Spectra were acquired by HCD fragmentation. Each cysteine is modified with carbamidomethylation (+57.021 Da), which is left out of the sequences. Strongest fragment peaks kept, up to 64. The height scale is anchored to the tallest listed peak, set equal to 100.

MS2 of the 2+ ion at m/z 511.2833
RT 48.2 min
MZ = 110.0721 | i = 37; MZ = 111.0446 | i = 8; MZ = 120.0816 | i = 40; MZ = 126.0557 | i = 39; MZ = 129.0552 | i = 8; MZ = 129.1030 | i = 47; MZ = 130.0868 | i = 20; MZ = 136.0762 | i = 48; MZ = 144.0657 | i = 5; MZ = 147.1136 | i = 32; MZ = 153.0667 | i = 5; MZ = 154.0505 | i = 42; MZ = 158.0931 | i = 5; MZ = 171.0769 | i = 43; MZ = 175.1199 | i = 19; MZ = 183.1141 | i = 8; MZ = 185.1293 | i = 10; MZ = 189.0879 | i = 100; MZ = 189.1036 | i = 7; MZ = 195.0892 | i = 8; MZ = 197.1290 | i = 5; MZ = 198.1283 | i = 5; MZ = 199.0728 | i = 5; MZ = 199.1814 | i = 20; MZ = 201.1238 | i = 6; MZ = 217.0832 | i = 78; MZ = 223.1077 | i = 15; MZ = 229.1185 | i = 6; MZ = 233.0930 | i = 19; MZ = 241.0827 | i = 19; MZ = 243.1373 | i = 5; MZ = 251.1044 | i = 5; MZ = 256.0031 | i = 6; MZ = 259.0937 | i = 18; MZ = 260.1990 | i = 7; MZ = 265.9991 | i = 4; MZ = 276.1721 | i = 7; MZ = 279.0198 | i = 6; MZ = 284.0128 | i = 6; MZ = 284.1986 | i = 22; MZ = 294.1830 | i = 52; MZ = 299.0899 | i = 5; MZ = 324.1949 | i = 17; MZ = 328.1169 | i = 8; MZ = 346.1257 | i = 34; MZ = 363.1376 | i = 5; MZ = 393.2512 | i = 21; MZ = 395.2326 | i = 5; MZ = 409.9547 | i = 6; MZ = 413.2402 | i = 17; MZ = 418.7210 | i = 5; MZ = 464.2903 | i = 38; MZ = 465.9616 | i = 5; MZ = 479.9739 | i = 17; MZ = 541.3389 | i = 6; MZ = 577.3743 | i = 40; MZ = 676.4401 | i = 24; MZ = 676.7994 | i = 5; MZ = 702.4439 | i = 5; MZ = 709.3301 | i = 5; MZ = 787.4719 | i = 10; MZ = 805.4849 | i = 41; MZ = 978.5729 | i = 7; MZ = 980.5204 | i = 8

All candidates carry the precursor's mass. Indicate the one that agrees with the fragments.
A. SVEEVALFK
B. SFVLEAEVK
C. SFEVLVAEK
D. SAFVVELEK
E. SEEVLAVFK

Choose E, SEEVLAVFK. Matched b and y ions: 3 for A, 1 for B, 1 for C, 1 for D and 9 for E.

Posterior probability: 99%
What each peak is: {"147.11": "y1", "294.18": "y2", "393.25": "y3", "464.29": "y4", "577.37": "y5", "676.44": "y6", "805.48": "y7", "217.08": "b2", "346.13": "b3", "129.10": "y1-H2O", "130.09": "y1-NH3", "276.17": "y2-H2O", "787.47": "y7-H2O", "199.07": "b2-H2O", "328.12": "b3-H2O", "189.09": "a2", "185.13": "LA internal", "201.12": "EV-CO internal", "229.12": "EV internal", "241.08": "EE-H2O internal", "259.09": "EE internal", "284.20": "VLA internal", "413.24": "EVLA internal", "120.08": "imm(F)"}